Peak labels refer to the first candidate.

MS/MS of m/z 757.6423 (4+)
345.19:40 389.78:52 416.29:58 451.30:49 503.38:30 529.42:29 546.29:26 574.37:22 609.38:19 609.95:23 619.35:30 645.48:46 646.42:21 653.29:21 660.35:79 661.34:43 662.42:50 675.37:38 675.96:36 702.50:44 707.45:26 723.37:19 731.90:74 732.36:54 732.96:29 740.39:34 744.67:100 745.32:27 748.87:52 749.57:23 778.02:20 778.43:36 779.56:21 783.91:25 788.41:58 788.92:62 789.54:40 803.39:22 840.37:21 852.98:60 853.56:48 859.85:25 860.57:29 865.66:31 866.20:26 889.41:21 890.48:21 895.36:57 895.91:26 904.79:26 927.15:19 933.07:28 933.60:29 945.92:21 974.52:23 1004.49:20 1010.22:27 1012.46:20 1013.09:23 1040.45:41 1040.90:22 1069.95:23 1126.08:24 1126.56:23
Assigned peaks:
m/z 345.19: y3
m/z 416.29: y4
m/z 529.42: y5
m/z 660.35: y6
m/z 860.57: y8
m/z 974.52: y9
m/z 662.42: y12^2+
m/z 904.79: y16^2+
m/z 1012.46: y18^2+
m/z 503.38: b2
m/z 574.37: b3
m/z 702.50: b4
m/z 890.48: b6
m/z 788.92: b12^2+
m/z 852.98: b13^2+
m/z 945.92: b15^2+
m/z 1126.08: b18-H2O^2+
m/z 661.34: y6 isotope
Possible identities:
#1 (tmtpro)-VVAQSTNSEEIIEGEYNTVMLAIGR - 0.99
Modified residues: a TMTpro tag on the N-terminus
Molecular formula: C124[13C]7H216N32[15N]2O45S
Mass error: -5.1 ppm
Taxon: Homo sapiens
Measured neutral mass: 3026.540 Da
Order not fixed by the main ion series: V1-V2, S5-T6, S8-E9, E10-I12, G14-E15, T18-V19, I23-R25

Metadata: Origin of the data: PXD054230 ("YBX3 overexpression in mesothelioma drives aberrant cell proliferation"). Source species: Homo sapiens. Experimental condition: material: cultured cells; mixed conditions: mesothelioma patient-derived cell lines 7T, 8T, 13T and healthy primary control cells. Proteins were cut into peptides with trypsin. Precursors were fragmented using CID; instrument: Orbitrap Fusion Lumos. Fragment tolerance: 0.5 m/z.